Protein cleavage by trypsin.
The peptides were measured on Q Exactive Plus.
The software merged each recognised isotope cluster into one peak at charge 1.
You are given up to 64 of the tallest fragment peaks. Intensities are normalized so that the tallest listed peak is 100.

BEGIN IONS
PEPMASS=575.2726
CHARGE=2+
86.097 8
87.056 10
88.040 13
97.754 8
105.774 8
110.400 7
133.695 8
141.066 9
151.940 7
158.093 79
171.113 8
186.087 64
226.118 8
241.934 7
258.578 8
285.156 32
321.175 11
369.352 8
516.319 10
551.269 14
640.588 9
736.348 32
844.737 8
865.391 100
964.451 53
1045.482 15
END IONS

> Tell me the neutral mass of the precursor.
1148.531 Da = 2 × (m/z − 1.00728).

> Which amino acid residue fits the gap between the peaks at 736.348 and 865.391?
That is a gap of 129.043, so it matches glutamate (E) (residue mass 129.043).

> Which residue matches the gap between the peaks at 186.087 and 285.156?
The observed gap, 99.069, agrees with the residue mass of valine (V), 99.068.

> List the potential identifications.
NAVENATESSK (prob. 99%)

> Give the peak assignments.
87.056 is a1, 158.093 is a2, 171.113 is int AV, 186.087 is b2, 285.156 is b3, 321.175 is y3, 551.269 is y5, 736.348 is y7, 865.391 is y8, 964.451 is y9